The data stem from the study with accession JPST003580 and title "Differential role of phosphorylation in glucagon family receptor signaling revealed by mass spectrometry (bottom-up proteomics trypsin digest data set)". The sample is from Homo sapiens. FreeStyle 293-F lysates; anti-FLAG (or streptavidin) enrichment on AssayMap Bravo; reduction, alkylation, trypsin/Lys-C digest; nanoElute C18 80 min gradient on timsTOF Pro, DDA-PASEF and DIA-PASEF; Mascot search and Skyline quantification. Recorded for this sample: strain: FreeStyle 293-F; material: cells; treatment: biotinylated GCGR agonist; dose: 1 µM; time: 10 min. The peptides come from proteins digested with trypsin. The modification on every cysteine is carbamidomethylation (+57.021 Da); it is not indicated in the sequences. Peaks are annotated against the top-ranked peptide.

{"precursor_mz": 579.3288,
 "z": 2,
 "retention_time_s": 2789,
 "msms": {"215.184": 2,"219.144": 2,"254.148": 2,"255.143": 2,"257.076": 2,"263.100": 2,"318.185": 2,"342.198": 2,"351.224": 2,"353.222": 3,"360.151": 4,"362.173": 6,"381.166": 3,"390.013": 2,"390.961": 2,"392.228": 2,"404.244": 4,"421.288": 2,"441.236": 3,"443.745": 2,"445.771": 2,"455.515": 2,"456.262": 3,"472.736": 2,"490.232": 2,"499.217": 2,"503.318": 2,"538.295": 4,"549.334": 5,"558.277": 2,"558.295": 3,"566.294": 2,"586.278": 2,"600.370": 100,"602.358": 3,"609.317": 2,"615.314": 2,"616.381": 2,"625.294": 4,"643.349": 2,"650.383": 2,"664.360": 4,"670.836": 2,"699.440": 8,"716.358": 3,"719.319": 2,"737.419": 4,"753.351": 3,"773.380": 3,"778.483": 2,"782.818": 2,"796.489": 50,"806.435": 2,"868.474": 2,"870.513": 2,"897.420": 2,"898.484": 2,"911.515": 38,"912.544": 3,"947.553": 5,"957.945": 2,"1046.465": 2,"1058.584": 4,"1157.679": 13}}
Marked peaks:
ion	m/z
PVG internal	254.148
FD internal	263.100
b3	362.173
y4	404.244
y9^2	456.262
y5	503.318
PVPVGV internal	549.334
b5	558.295
y6	600.370
y7	699.440
y8-H2O	778.483
y8	796.489
y9	911.515
y10	1058.584
Proposed sequence: VFDPVPVGVTK [almost certain]
Chemical formula: C55H88N12O15; Error: -5.3 ppm; Bonds covered: 7 of 10; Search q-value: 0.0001; Protein: ATP-dependent RNA helicase A (DHX9, Q08211); Organism: Homo sapiens; Precursor neutral mass: 1156.643 Da